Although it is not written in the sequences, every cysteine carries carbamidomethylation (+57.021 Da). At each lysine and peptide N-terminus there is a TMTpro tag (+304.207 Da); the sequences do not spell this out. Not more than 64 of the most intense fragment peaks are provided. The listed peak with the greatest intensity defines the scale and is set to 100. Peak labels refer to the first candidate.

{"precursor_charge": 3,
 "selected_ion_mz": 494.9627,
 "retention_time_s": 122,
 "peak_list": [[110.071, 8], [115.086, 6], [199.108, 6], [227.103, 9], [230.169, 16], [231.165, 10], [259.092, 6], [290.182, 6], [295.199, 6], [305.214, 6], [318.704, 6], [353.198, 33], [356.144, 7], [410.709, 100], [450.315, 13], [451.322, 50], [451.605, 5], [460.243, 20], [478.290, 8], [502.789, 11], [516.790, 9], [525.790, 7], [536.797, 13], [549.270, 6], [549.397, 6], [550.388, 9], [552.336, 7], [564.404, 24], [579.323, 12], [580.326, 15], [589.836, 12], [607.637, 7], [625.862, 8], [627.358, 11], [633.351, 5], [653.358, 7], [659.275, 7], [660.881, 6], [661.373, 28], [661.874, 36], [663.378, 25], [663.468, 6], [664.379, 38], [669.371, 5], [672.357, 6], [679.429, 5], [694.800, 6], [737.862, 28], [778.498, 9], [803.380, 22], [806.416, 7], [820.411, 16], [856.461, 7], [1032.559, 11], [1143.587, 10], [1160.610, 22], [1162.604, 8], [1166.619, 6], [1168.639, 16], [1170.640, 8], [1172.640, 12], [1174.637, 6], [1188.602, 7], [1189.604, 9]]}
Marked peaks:
451.32	y1 +K
564.40	y2 +I
663.47	y3 +V
778.50	y4 +D
231.17	b1++ +R
353.20	b3++ +ED
820.41	b4 +D
410.71	b4++
460.24	b5++ +V
1032.56	b6 +I
516.79	b6++
502.79	y6-H2O++
803.38	b4-NH3
305.21	intact tag
Assignment: REDDVIK
Chance of being right: 0.95
Elemental formula: C52[13C]14H113N13[15N]4O20 | Calculated monoisotopic mass: 1481.8699 Da | Protein: Pseudouridylate synthase TRUB1 (TRUB1, Q8WWH5) | Position in protein: 341-347 | Organism: Homo sapiens | Observed mass: 1481.866 Da

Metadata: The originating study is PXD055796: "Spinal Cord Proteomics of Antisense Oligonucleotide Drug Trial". Source organism: Homo sapiens. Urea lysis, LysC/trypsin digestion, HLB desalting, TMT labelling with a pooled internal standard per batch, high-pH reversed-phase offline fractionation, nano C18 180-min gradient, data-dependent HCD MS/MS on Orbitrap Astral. Sample details: run type: fraction series; material: spinal cord tissue; extract: high-pH reversed-phase peptide fraction; fraction: 56. Enzyme used for proteolysis: trypsin. Mass spectrometer Orbitrap Astral, fragmentation HCD.